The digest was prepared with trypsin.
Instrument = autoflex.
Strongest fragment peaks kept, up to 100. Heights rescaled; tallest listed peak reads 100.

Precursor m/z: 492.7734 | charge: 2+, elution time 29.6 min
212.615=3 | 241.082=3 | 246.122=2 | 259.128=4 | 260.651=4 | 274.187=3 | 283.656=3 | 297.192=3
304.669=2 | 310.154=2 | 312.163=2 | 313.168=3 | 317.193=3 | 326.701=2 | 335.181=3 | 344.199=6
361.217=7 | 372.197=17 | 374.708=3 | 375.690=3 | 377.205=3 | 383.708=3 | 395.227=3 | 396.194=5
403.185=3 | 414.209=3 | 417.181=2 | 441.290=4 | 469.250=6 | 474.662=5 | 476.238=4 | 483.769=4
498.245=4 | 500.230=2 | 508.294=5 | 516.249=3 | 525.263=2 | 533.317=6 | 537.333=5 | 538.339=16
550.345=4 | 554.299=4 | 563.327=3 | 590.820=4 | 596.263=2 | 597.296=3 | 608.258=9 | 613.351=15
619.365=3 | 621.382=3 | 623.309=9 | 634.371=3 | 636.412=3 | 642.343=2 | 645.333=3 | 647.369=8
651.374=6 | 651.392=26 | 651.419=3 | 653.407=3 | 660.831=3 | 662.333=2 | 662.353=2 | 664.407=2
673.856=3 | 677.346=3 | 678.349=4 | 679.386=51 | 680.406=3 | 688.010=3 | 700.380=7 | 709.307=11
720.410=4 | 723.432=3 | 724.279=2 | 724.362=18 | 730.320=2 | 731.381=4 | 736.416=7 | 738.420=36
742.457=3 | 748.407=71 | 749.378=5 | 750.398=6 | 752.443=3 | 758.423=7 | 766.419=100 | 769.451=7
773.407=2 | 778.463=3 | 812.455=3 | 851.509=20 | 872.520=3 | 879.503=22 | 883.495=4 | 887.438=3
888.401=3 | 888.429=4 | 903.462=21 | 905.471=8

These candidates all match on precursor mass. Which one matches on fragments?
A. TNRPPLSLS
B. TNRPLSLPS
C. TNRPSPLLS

Answer A: TNRPPLSLS. In terms of matched b and y ions, the counts are 10 for A, 7 for B and 8 for C.

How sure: 0.99
Assignments: 613.351 -> y6, 769.451 -> y7, 883.495 -> y8, 372.197 -> b3, 469.250 -> b4, 283.656 -> b5++, 679.386 -> b6, 766.419 -> b7, 383.708 -> b7++, 879.503 -> b8, 662.353 -> b6-NH3, 748.407 -> b7-H2O, 374.708 -> b7-H2O++, 344.199 -> a3, 651.392 -> a6, 738.420 -> a7, 851.509 -> a8, 483.769 -> p-H2O++, 395.227 -> int(PPLS)